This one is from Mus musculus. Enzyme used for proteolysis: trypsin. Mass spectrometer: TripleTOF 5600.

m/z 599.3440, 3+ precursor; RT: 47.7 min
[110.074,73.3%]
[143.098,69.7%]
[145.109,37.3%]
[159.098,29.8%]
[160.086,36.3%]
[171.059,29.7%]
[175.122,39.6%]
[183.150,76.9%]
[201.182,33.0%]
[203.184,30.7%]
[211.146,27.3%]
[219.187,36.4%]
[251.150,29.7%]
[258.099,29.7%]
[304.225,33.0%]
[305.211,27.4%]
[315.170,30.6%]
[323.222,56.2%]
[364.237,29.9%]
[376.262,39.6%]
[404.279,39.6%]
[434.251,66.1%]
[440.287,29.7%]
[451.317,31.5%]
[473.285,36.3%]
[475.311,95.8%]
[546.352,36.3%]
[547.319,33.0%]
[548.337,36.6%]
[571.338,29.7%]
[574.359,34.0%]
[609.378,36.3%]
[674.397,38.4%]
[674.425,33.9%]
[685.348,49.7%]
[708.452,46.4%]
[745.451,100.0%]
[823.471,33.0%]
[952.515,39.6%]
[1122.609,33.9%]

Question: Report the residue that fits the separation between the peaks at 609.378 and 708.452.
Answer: They sit 99.074 apart, and that matches valine (V) (residue mass 99.068).

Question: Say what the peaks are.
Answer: y1 +R (175.12), y5 (609.38), y6 +V (708.45), y7 +D (823.47), y8 +E (952.52), y10 +AV (1122.61), b1 +(itraq8)-V (404.28), b2 +A (475.31), b3 +A (546.35), b4 +Q (674.43), b5 +A (745.45), immonium H (110.07), cleaved tag (305.21)

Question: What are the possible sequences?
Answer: (itraq8)-VAAQAVEDVLHIAR [almost certain]

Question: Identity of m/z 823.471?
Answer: You are looking at y7 at m/z 823.471, which corresponds to the last 7 residues (DVLHIAR), charge 1+.

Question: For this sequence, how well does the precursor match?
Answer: Using the theoretical m/z of 599.3492, one obtains an error of -8.7 ppm.

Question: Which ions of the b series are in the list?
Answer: b1, b2, b3, b4 and b5.

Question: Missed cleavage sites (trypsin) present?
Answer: The peptide contains none.